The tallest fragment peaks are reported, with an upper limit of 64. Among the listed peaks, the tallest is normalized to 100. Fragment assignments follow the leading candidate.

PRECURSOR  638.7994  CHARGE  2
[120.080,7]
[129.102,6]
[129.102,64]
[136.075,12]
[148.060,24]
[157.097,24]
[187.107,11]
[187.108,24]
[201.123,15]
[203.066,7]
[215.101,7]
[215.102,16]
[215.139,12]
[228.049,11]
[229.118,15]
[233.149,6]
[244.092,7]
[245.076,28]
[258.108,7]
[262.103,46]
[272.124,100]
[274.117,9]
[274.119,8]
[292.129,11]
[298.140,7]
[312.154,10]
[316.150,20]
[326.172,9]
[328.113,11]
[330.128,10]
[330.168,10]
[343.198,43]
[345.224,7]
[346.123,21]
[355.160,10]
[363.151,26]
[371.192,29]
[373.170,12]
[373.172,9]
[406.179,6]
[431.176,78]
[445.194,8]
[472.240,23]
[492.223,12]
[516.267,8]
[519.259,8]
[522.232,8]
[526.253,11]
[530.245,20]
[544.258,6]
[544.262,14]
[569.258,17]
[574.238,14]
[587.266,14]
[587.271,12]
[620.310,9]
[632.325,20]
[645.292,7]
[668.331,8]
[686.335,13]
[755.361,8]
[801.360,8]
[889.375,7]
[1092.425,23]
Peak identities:
  148.060 y1
  262.103 y2
  363.151 y3
  157.097 b2
  272.124 b3
  371.192 b4
  472.240 b5
  587.266 b6
  686.335 b7
  801.360 b8
  244.092 y2-H2O
  245.076 y2-NH3
  346.123 y3-NH3
  574.238 y5-NH3
  889.375 y8-NH3
  569.258 b6-H2O
  668.331 b7-H2O
  129.102 a2
  343.198 a4
  187.108 internal VD-CO
  201.123 internal VT
  215.102 internal VD
  215.139 internal LT
  229.118 internal DL
  298.140 internal DVT-H2O
  312.154 internal DLT-H2O
  316.150 internal DVT
  330.128 internal DVD
  330.168 internal DLT
  431.176 internal DVTD
Peptide candidates:
1) GVDVTDVDLTNE | almost certain, 99%
Elemental formula: C52H85N13O24
Error: +0.9 ppm
Bond coverage: 10 of 11
Precursor neutral mass: 1275.584 Da
Residues the ladder does not order: G1-V2

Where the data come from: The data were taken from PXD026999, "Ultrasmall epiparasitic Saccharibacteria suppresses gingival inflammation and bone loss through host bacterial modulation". Organism(s): Schaalia odontolytica. Sample details: material: cell wall; medium: brain heart infusion (BHI) broth; time: 24 h growth; extract: mutanolysin-released cell wall proteins. The protein sample was treated with trypsin for digestion. Instrument used: Orbitrap Fusion.